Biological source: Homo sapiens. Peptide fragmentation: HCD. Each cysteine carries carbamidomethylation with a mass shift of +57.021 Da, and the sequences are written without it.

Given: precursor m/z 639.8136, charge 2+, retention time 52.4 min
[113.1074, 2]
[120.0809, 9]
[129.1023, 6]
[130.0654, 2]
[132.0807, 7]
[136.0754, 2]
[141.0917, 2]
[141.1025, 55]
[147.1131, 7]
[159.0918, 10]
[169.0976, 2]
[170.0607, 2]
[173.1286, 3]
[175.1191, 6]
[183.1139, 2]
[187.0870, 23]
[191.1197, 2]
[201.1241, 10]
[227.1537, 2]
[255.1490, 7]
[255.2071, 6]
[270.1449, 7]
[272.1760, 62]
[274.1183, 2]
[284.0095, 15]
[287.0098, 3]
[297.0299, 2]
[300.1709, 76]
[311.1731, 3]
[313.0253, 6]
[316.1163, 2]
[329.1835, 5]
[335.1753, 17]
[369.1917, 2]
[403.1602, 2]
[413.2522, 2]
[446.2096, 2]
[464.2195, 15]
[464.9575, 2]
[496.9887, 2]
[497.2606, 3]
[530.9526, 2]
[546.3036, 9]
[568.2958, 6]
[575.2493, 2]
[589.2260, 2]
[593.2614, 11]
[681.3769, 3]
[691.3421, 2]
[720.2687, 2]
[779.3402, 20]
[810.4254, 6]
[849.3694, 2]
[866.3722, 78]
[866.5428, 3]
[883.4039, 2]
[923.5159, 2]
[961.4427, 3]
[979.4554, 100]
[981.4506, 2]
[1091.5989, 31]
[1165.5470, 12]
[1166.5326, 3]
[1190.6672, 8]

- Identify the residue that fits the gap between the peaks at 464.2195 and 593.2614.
  Gap of 129.0419 observed, consistent with residue mass 129.0426 for glutamate (E).

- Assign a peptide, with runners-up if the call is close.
  LWISWEEGMK, 0.99

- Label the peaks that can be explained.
  y1	147.1131
y3	335.1753
y4	464.2195
y5	593.2614
y6	779.3402
y7	866.3722
y8	979.4554
y9	1165.5470
b2	300.1709
b3	413.2522
y1-H2O	129.1023
y4-H2O	446.2096
y5-H2O	575.2493
y8-H2O	961.4427
a2	272.1760
internal-IS-CO	173.1286
internal-IS-H2O	183.1139
internal-IS	201.1241
internal-SW	274.1183
internal-EEG	316.1163
internal-SWE	403.1602
imm(W)	159.0918

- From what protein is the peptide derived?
  Cryptochrome-1 (CRY1, Q16526), residues 370 to 379.

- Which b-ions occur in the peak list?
  b2 and b3.

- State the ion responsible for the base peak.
  What appears at m/z 979.4554 is y8, namely the last 8 residues (ISWEEGMK), charge 1+.

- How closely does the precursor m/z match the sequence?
  With a calculated m/z of 639.8130, the error comes to +0.9 ppm.